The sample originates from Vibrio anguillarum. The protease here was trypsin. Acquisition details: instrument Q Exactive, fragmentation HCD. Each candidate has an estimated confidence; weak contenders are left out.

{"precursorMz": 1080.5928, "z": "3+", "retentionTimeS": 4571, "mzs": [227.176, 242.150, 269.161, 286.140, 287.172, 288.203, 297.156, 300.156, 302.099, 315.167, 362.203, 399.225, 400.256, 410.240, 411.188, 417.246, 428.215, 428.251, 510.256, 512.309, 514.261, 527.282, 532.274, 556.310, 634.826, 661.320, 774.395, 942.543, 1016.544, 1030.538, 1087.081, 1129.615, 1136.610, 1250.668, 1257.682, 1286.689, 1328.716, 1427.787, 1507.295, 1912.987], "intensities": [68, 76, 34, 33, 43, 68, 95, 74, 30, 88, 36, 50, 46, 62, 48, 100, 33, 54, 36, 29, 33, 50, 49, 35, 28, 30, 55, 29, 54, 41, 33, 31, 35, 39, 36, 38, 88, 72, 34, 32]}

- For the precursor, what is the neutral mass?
  Neutral mass = 3 × (m/z − 1.00728) = 3238.757 Da.

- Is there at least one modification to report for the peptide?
  None.

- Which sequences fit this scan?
  IIGGSLQAEVVLFADDALVAQLNKLEDELR (confidence 99%)

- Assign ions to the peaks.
  288.203 y2 | 417.246 y3 | 532.274 y4 | 661.320 y5 | 774.395 y6 | 1016.544 y8 | 1129.615 y9 | 1257.682 y10 | 1328.716 y11 | 1427.787 y12 | 1912.987 y17 | 1030.538 y18(2+) | 1087.081 y19(2+) | 1136.610 y20(2+) | 1250.668 y22(2+) | 1507.295 y28(2+) | 227.176 b2 | 428.251 b5 | 514.261 y4-18 | 556.310 y9-18(2+) | 410.240 b5-18 | 400.256 a5 | 242.150 internal LQ | 300.156 internal AEV | 302.099 internal ADD | 315.167 internal IGGS | 399.225 internal AEVV | 428.215 internal QAEV

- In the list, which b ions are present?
  b2 and b5.

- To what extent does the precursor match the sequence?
  Calculated m/z 1080.5889 implies an error of +3.6 ppm.

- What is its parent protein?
  Isoleucine--tRNA ligase (ileS, A0AAW4AUH7), residues 846 to 875.